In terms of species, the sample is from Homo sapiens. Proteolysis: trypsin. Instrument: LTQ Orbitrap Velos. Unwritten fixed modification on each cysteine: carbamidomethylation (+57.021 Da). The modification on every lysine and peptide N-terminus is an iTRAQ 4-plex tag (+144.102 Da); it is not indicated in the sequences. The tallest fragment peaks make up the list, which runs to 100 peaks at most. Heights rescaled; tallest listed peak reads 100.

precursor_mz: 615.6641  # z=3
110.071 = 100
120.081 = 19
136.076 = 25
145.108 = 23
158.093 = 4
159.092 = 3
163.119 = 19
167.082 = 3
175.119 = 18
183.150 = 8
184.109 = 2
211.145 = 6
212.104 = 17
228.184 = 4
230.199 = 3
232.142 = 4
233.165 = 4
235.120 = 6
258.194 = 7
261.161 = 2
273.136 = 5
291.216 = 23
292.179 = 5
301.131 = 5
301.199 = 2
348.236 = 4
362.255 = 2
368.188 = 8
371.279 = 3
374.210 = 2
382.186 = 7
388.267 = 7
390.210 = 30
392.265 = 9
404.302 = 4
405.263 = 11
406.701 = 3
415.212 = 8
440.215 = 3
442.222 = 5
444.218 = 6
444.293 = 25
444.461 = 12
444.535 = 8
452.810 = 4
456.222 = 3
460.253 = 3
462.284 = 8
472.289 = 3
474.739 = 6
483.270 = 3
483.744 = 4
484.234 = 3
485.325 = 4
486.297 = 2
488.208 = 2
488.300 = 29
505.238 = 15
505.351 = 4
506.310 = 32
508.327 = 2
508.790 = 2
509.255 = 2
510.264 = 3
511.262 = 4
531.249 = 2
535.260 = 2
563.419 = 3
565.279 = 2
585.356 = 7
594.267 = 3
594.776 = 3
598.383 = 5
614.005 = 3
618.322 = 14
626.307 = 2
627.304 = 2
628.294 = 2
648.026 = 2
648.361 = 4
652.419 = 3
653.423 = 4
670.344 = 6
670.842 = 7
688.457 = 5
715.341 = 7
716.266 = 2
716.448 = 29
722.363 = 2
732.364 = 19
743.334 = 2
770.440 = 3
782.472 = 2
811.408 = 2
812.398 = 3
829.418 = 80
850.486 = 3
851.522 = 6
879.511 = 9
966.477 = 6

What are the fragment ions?
175.12 -> y1+ +R, 232.14 -> y2+ +G, 390.21 -> y4+ +SA, 505.24 -> y5+ +D, 618.32 -> y6+ +I, 732.36 -> y7+ +N, 829.42 -> y8+ +P, 415.21 -> y8++, 966.48 -> y9+ +H, 483.74 -> y9++, 565.28 -> y10++ +Y, 670.34 -> y12++ +PI, 292.18 -> b1+ +F, 405.26 -> b2+ +L, 506.31 -> b3+ +T, 716.45 -> b5+ +PI, 879.51 -> b6+ +Y, 508.79 -> b7++ +H, 158.09 -> y1-NH3+, 488.21 -> y5-NH3+, 715.34 -> y7-NH3+, 811.41 -> y8-H2O+, 812.40 -> y8-NH3+, 406.70 -> y8-NH3++, 474.74 -> y9-H2O++, 488.30 -> b3-H2O+, 585.36 -> b4-H2O+, 688.46 -> a5+, 851.52 -> a6+, 183.15 -> int. PI-CO, 184.11 -> int. PN-CO, 211.15 -> int. PI, 212.10 -> int. PN, 235.12 -> int. HP, 273.14 -> int. YH-CO, 301.13 -> int. YH, 374.21 -> int. PIY, 440.22 -> int. PNID, 722.36 -> int. PIYHPN, 110.07 -> Imm-H, 120.08 -> Imm-F, 136.08 -> Imm-Y, 145.11 -> whole tag, 670.84 -> y12++ isotope

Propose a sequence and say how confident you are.
* FLTPIYHPNIDSAGR (firm, 99%)

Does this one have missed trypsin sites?
There are none.

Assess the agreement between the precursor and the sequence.
A theoretical m/z of 615.6640 puts the error at +0.1 ppm.

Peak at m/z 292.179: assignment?
The ion b1+ gives the peak at m/z 292.179; it corresponds to the first residue (F), charge 1+.